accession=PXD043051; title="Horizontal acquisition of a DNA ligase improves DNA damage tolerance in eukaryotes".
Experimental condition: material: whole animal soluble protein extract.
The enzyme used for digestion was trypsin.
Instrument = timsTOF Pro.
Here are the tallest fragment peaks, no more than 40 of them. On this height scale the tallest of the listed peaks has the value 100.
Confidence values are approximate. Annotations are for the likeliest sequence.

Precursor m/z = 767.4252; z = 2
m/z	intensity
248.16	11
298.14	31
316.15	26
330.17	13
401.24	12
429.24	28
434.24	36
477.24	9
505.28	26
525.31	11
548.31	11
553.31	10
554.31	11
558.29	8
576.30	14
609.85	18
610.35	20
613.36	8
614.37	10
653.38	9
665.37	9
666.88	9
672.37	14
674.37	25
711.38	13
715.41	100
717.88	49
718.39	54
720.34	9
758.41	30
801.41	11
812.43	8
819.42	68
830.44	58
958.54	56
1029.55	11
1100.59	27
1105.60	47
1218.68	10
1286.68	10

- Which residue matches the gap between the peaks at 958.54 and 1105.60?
  The observed gap, 147.06, agrees with the residue mass of phenylalanine (F), 147.07.

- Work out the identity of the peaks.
  248.16: y2; 434.24: y3; 505.28: y4; 715.41: y6; 830.44: y7; 958.54: y8; 1105.60: y9; 553.31: y9²⁺; 1218.68: y10; 609.85: y10²⁺; 674.37: y11²⁺; 717.88: y12²⁺; 316.15: b3; 429.24: b4; 576.30: b5; 819.42: b7; 1029.55: b9; 1100.59: b10; 1286.68: b11; 812.43: y7-H2O; 665.37: y11-H2O²⁺; 298.14: b3-H2O; 558.29: b5-H2O; 801.41: b7-H2O; 401.24: a4; 548.31: a5; 758.41: precursor-H2O²⁺; 330.17: internal SEL; 477.24: internal SELF; 610.35: y10²⁺ iso1; 718.39: y12²⁺ iso1

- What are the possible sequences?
  VSELFKDPIAWTK
Conf.: very high

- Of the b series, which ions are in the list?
  b3, b4, b5, b7, b9, b10 and b11.

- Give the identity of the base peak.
  mz=715.41; ion=y6; description=the last 6 residues (PIAWTK), charge 1+

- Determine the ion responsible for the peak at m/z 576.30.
  m/z 576.30 is due to b5, that is, the first 5 residues (VSELF), charge 1+.